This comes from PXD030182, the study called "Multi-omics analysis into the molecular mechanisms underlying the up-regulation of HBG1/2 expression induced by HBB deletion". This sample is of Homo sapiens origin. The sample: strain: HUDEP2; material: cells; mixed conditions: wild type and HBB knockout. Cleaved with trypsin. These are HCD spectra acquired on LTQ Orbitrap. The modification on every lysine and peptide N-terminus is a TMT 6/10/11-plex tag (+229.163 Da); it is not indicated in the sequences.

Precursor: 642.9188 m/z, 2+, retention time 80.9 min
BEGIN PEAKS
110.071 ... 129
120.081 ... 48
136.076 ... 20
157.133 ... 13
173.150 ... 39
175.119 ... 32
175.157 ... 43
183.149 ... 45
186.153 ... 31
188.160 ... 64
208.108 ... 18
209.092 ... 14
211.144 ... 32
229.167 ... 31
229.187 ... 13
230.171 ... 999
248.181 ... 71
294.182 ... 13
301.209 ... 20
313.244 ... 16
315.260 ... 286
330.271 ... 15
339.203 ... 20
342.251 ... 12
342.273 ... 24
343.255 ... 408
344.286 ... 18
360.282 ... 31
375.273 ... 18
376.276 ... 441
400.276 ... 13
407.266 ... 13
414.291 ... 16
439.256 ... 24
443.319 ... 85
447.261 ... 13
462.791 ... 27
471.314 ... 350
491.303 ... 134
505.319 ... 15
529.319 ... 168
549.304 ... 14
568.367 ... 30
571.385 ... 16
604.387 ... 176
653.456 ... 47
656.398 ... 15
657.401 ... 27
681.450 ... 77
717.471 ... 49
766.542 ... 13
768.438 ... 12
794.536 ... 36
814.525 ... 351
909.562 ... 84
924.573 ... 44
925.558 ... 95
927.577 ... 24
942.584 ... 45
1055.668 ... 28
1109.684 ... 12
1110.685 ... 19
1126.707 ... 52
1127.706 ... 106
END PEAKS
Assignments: 376.276 = y(1); 491.303 = y(2); 604.387 = y(3); 717.471 = y(4); 814.525 = y(5); 942.584 = y(6); 343.255 = b(1); 471.314 = b(2); 568.367 = b(3); 681.450 = b(4); 794.536 = b(5); 909.562 = b(6); 924.573 = y(6)-H2O; 925.558 = y(6)-NH3; 462.791 = y(6)-H2O++; 315.260 = a(1); 443.319 = a(2); 653.456 = a(4); 766.542 = a(5); 183.149 = int PI-CO; 211.144 = int PI; 339.203 = int QPI; 439.256 = int PILD; 230.171 = tag ion
Potential peptides: {"IQPILDK": "99%"}
PTMs: only the fixed ones; Formula: C54[13C]8H107N11[15N]2O15; Precursor error: +0.9 ppm; Intensity explained: 75%; Backbone bonds with an ion: 6 of 6; Observed mass: 1283.823 Da